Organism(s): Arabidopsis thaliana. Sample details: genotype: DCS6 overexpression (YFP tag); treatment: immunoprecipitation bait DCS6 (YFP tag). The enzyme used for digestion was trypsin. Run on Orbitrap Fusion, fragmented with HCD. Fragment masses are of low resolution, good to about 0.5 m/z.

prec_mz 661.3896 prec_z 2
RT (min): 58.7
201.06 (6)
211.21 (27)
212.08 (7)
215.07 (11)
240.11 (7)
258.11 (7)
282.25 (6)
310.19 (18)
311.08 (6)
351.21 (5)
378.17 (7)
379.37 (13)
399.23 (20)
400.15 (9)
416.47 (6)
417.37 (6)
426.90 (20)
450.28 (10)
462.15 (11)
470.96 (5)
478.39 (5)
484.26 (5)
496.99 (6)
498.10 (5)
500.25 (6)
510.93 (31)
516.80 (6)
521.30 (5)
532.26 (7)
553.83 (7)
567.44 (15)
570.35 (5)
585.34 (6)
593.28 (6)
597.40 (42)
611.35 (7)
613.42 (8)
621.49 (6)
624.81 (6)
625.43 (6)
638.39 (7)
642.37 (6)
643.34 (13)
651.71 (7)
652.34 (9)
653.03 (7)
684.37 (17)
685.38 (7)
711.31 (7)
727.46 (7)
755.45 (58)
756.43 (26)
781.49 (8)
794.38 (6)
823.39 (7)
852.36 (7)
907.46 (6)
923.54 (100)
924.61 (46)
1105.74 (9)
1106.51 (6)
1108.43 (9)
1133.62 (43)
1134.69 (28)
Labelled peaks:
m/z 399.23: y(4)+
m/z 567.44: y(6)+ +PA
m/z 638.39: y(7)+ +A
m/z 258.11: b(2)+ +KE
m/z 500.25: b(4)+ +EI
m/z 613.42: b(5)+ +L
m/z 684.37: b(6)+ +A
m/z 755.45: b(7)+ +A
m/z 852.36: b(8)+ +P
m/z 426.90: b(8)++
m/z 923.54: b(9)+ +A
m/z 510.93: b(10)++ +P
m/z 1133.62: b(11)+ +I
m/z 240.11: b(2)-H2O+
m/z 585.34: a(5)+
m/z 727.46: a(7)+
m/z 652.34: prec-H2O++
m/z 685.38: b(6)+ M+1
m/z 756.43: b(7)+ M+1
m/z 924.61: b(9)+ M+1
m/z 1134.69: b(11)+ M+1
Likeliest peptide: KEEILAAPAPIVA
Assignment confidence: almost certain
Runners-up: none found
Mods: none | Chemical formula: C61H104N14O18 | Protein: Patellin-2 (PATL2, Q56ZI2) | Position in protein: 171-183 | Organism: Arabidopsis thaliana | Observed mass: 1320.765 Da | Peptide ends: one end was not made by the enzyme | Order not shown by the fragments: K1-E2, E3-I4, V12-A13